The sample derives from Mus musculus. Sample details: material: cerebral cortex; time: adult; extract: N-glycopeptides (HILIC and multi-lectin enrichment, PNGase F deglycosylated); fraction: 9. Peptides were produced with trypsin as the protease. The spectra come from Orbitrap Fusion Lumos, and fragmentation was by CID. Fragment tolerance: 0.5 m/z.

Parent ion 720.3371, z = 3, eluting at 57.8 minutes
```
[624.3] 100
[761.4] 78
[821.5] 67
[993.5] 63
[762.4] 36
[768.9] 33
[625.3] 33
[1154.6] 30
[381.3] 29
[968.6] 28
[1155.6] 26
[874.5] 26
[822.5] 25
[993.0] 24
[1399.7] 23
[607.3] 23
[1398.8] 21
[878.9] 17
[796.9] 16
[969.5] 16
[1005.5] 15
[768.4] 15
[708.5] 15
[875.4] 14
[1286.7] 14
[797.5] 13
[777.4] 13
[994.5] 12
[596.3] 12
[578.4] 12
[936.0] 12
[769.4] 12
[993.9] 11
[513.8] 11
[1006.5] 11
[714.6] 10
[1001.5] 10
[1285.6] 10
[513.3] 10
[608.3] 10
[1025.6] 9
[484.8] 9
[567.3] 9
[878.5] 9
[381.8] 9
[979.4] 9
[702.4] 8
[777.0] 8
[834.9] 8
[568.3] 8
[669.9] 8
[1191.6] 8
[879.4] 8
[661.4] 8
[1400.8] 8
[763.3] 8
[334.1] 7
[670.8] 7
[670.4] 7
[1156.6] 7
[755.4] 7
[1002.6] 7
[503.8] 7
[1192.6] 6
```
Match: [+229.1629]-FN[+0.9840]DTLFGEMLHGYNN[+0.9840]R (55%); [+229.1629]-FN[+0.9840]DTLFGEMLHGYN[+0.9840]NR (40%)
Measured neutral mass: 2157.989 Da
Fragment annotation (top candidate): y6++ at 381.3 | y12+++ or b6++ at 484.8 | y4+ at 567.3 | y10++ at 596.3 | b3+ at 607.3 | b3+ isotope at 608.3 | y5+ at 624.3 | y5+ isotope at 625.3 | y11++ at 669.9 | b4+ at 708.5 | precursor-H2O+++ at 714.6 | y6+ at 761.4 | y6+ isotope at 762.4 | y13++ at 777.0 | b12++ at 796.9 | b5+ at 821.5 | b5+ isotope at 822.5 | y7+ at 874.5 | y7+ isotope at 875.4 | b13++ at 878.5 | b6+ at 968.6 | b6+ isotope at 969.5 | b15++ at 993.0 | y8+ at 1005.5 | y8+ isotope at 1006.5 | b7+ at 1025.6 | b8+ at 1154.6 | b8+ isotope at 1155.6 | y10+ at 1191.6 | y10+ isotope at 1192.6 | b9+ at 1285.6 | b10+ at 1398.8